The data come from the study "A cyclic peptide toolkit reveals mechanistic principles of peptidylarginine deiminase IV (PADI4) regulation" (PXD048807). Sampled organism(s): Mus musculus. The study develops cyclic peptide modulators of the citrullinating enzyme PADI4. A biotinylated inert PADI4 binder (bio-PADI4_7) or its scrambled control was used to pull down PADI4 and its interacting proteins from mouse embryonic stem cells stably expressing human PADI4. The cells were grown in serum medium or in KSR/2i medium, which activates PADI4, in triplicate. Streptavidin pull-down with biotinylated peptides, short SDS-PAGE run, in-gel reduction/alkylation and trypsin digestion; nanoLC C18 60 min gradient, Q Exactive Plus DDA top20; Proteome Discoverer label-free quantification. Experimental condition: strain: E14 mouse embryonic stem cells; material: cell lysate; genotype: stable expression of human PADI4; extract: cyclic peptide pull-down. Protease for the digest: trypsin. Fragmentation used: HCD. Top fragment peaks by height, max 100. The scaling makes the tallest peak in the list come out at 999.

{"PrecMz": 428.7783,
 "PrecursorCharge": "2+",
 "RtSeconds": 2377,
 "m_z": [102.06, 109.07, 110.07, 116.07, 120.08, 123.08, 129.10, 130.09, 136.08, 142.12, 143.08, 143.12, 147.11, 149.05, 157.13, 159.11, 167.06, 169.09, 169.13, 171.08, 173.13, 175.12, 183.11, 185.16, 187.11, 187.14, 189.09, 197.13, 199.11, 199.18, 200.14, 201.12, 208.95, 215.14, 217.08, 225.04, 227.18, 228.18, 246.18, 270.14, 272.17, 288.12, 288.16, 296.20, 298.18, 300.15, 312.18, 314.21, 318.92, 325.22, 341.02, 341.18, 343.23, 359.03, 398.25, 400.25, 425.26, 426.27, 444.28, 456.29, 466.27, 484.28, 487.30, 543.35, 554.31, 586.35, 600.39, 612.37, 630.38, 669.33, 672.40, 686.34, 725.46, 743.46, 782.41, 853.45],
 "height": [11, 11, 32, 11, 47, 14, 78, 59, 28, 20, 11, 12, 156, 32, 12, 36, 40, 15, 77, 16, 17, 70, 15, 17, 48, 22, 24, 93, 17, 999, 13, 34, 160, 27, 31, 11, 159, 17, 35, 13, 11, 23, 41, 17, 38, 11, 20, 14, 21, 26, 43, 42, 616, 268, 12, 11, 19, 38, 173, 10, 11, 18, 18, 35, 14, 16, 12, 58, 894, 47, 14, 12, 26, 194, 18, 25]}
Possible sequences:
* IISVTPVK: almost certain
Intensity explained: 74%
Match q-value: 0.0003
Species: Mus musculus
Precursor neutral mass: 855.542 Da
Residues whose order the peaks leave open: none
Assigned peaks: 147.11 [y1], 246.18 [y2], 343.23 [y3], 444.28 [y4], 543.35 [y5], 630.38 [y6], 743.46 [y7], 227.18 [b2], 314.21 [b3], 129.10 [y1-H2O], 130.09 [y1-NH3], 325.22 [y3-H2O], 426.27 [y4-H2O], 612.37 [y6-H2O], 725.46 [y7-H2O], 296.20 [b3-H2O], 199.18 [a2], 159.11 [SV-CO internal], 169.13 [PV-CO internal], 173.13 [IS-CO internal], 183.11 [IS-H2O internal], 187.11 [SV internal], 197.13 [PV internal], 199.11 [TP internal], 201.12 [IS internal], 270.14 [SVT-H2O internal], 288.16 [SVT internal], 298.18 [VTP internal]